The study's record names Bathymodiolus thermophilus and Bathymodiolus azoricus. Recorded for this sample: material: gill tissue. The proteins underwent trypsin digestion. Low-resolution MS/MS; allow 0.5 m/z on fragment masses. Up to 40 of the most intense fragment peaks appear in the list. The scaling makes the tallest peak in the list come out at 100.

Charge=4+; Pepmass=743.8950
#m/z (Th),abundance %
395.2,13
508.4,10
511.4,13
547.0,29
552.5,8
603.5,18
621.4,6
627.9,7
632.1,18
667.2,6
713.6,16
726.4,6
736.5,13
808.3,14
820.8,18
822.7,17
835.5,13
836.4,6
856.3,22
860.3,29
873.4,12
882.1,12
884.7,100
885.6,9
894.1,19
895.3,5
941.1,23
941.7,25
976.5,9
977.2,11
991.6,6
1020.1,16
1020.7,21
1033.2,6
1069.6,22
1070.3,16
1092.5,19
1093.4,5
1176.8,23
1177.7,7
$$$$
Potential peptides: {"LGANPVPMQIAIGAEEDFKGVVDLITM[Oxidation]K": "99%"}
Modifications: oxidation on M27
Chemical formula: C132H218N32O41S2
Calculated mass: 2971.5399 Da
Cleavages seen: 14 of 27
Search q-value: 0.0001
Order taken from the database: L1-N4, P5-V6, P7-Q9, E15-G20, T26-K28
Peak annotations:
  884.7 y16++
  941.1 y17++
  1176.8 b23++
  856.3 y15++
  1069.6 b21++
  1092.5 b11
  820.8 y14++
  603.5 y5-H2O or b12++
  1020.1 b20++
  736.5 y6
  395.2 y3
  835.5 y7
  873.4 y24+++
  508.4 y4
  976.5 y18++
  552.5 b6
  627.9 y17+++
  1033.2 y19++
  621.4 y5
  836.4 y7 13C
  1093.4 b11 13C